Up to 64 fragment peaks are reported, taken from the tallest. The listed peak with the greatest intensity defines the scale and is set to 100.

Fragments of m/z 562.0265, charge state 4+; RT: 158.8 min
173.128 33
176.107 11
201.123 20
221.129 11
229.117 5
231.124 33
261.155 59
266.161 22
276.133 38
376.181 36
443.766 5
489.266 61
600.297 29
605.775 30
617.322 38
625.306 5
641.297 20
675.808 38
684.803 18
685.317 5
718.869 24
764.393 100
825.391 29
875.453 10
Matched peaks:
- 261.155: y(2) +NK
- 376.181: y(3) +D
- 489.266: y(4) +I
- 617.322: y(5) +Q
- 764.393: y(6) +F
- 266.161: b(2) +KH
- 625.306: b(5) +PFD
- 605.775: b(11)^2+
- 641.297: b(12)^2+ +A
- 684.803: b(13)^2+ +S
- 600.297: y(5)-NH3
- 675.808: b(13)-H2O^2+
- 173.128: internal SI-CO
- 201.123: internal SI
- 229.117: internal DI
- 276.133: internal FQ
Match: KHPFDIDANDGASIFQIDNK
Confidence: 0.99
Mods: none
Theoretical neutral mass: 2244.0811 Da
Explained intensity: 81%
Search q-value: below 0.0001
Protein: ATP-binding protein (PP_3988, Q88FU4)
Taxon: Pseudomonas putida

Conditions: The sample analysed here came from Pseudomonas putida KT2440. Conditions of this sample: strain: PaW85 (KT2440 isogenic); material: whole cells; genotype: rluA deletion; medium: M9 glucose + casamino acids; time: mid-log phase. Cleaved with trypsin. MS used: LTQ Orbitrap XL.